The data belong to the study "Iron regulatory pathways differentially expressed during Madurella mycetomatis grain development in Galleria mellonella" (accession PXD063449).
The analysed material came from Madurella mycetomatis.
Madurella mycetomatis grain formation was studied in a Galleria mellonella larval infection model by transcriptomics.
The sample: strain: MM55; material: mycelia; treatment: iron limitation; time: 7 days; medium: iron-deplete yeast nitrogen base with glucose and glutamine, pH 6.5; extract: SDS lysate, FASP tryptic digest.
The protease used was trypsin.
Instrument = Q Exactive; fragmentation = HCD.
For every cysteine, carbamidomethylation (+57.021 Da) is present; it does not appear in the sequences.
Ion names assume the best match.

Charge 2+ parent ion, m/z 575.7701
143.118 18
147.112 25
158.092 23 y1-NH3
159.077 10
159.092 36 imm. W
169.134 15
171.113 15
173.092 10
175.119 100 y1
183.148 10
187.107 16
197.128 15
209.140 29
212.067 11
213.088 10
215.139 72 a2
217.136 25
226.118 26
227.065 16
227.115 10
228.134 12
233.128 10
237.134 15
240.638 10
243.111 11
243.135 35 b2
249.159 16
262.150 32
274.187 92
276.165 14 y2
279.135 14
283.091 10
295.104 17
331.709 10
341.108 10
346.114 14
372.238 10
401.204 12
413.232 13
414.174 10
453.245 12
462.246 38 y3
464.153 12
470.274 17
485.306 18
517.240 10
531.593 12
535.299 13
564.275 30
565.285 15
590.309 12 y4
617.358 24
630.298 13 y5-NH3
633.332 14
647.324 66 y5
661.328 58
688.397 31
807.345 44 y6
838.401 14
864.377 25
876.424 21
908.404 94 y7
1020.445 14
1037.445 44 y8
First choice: IETCGQWTR
Confidence: secure
Mods: only the fixed ones; Molecular formula: C48H75N15O16S; Theoretical neutral mass: 1149.5237 Da; Error: +1.7 ppm; Explained intensity: 39%; Cleavages seen: 8 of 8; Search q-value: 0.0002; Protein: Pyrimidine-specific ribonucleoside hydrolase RihA (MMYC01_202849, A0A175W8S5); Location: 355-363; Taxon: Madurella mycetomatis; Observed mass: 1149.526 Da